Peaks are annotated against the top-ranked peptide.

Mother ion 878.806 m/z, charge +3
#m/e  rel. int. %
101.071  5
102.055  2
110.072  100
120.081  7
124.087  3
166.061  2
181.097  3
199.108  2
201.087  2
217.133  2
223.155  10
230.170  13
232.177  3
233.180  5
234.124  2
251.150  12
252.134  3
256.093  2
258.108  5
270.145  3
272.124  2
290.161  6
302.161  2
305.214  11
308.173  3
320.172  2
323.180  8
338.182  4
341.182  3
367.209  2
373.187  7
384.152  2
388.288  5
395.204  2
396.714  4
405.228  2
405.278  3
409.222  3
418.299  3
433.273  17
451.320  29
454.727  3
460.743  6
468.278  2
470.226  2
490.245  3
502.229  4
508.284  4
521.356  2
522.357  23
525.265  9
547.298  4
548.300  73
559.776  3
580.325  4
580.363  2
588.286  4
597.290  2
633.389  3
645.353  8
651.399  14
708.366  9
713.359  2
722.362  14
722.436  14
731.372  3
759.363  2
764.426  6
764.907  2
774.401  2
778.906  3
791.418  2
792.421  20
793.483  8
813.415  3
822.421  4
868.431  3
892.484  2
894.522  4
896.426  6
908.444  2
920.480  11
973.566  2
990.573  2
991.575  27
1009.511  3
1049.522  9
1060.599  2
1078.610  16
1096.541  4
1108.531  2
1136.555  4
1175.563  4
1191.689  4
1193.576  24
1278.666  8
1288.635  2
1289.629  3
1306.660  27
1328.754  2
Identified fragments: 451.320 -> y1; 522.357 -> y2; 651.399 -> y3; 722.436 -> y4; 894.522 -> y6; 991.575 -> y7; 1078.610 -> y8; 1191.689 -> y9; 1328.754 -> y10; 433.273 -> b1; 548.300 -> b2; 645.353 -> b3; 792.421 -> b4; 920.480 -> b5; 1049.522 -> b6; 1136.555 -> b7; 1193.576 -> b8; 1306.660 -> b9; 722.362 -> b10 2+; 778.906 -> b11 2+; 822.421 -> b12 2+; 633.389 -> y3-H2O; 973.566 -> y7-H2O; 1060.599 -> y8-H2O; 1175.563 -> b8-H2O; 1289.629 -> b9-NH3; 713.359 -> b10-H2O 2+; 813.415 -> b12-H2O 2+; 405.278 -> a1; 764.426 -> a4; 892.484 -> a5; 1278.666 -> a9; 181.097 -> int(PT-H2O); 199.108 -> int(PT); 201.087 -> int(AE); 223.155 -> int(LH-CO); 251.150 -> int(LH); 252.134 -> int(PTA-H2O); 258.108 -> int(QE); 270.145 -> int(PTA); 272.124 -> int(AAE); 308.173 -> int(GLH); 320.172 -> int(HLS-H2O); 338.182 -> int(HLS); 341.182 -> int(PTAA); 373.187 -> int(PFQ); 395.204 -> int(SGLH); 470.226 -> int(PTAAE); 502.229 -> int(PFQE); 101.071 -> Q immonium; 102.055 -> E immonium; 110.072 -> H immonium; 120.081 -> F immonium; 305.214 -> intact tag
Candidates, best first: {"[+304.2071]-QDPFQESGLHLSPTAAEAK[+304.2071]": "99%"}
Monoisotopic mass: 2633.3946 Da
Bond coverage: 17 of 18
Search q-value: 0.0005
Protein match: Na(+)/H(+) exchange regulatory cofactor NHE-RF2 (NHERF2, Q15599)
Protein positions: 292-310
Organism: Homo sapiens
Measured neutral mass: 2633.396 Da

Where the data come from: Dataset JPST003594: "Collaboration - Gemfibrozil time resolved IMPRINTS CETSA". Organism: Homo sapiens. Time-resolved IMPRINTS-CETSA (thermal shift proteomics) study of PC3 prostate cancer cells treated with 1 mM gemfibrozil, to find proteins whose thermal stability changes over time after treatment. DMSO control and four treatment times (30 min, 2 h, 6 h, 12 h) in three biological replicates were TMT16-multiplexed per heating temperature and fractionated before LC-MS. PC3 cells treated with gemfibrozil or DMSO, heat-challenged at several temperatures, soluble proteins digested, TMT16 labelled and pooled per temperature, fractionated offline, analysed on a Q Exactive. The sample: strain: PC3; fraction: 8. Digestion was done with trypsin. Spectra were recorded on Q Exactive using HCD fragmentation.